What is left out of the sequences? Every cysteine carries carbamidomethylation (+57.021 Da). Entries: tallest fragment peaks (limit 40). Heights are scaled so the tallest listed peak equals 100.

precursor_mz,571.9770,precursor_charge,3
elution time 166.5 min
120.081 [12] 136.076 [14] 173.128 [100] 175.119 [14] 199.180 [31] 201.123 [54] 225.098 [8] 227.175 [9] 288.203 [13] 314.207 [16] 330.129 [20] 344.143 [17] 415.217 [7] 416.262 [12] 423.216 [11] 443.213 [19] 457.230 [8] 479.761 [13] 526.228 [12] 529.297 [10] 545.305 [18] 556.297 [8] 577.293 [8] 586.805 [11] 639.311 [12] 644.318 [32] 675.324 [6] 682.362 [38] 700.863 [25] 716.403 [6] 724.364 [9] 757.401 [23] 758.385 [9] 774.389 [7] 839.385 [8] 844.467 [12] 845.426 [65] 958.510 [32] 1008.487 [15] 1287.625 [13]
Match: SLLIDDVIYHEAAVR [99%]
Modified residues: none | Monoisotopic mass: 1712.9097 Da | Matched intensity: 80% | Backbone bonds with an ion: 11 of 14 | From protein: Stalled ribosome sensor GCN1 (GCN1, Q92616) | Residues: 1162-1176 | Species: Homo sapiens | Order not shown by the fragments: S1-L2, A12-V14
Fragment annotation: 175.119 is y(1); 416.262 is y(4); 545.305 is y(5); 682.362 is y(6); 845.426 is y(7); 423.216 is y(7) 2+; 958.510 is y(8); 479.761 is y(8) 2+; 529.297 is y(9) 2+; 586.805 is y(10) 2+; 1287.625 is y(11); 644.318 is y(11) 2+; 700.863 is y(12) 2+; 757.401 is y(13) 2+; 201.123 is b(2); 314.207 is b(3); 173.128 is a(2); 199.180 is internal LL-CO; 227.175 is internal LL; 330.129 is internal DDV; 344.143 is internal IDD; 443.213 is internal IDDV; 457.230 is internal LIDD; 136.076 is imm. Y

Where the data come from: The biological material was derived from Homo sapiens. The sample: material: peripheral blood mononuclear cell nuclear extract; treatment: none (nuclear proteome); extract: nuclear extract, FASP digest; method: label-free, SAX fractionation; fraction: SAX pH 4. Note that fragmentation was by HCD.